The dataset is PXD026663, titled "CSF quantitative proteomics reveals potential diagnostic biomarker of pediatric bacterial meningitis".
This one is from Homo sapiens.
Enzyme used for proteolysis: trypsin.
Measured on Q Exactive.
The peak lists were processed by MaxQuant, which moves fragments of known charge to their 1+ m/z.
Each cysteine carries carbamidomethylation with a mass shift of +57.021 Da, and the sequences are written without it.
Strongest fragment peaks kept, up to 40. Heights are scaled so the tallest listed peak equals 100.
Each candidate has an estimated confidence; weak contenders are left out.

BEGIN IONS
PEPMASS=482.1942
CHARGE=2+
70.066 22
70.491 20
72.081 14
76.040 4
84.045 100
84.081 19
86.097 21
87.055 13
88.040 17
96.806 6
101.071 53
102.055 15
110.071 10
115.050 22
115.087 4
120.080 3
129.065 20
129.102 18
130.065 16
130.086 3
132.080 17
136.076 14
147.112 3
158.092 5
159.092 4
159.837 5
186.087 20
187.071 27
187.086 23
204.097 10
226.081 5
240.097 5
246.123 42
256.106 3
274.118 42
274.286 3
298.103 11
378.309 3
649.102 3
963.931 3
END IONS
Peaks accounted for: y1 = 76.04, E-H2O immonium = 84.05, N immonium = 87.06, D immonium = 88.04, Q immonium = 101.07, E immonium = 102.06, W immonium = 159.09, y2-H2O = 186.09, y2-NH3 = 187.07, y2 = 204.10, a2 = 246.12, b2-H2O = 256.11, b2 = 274.12
Call: SWEDNQQG, probability 50%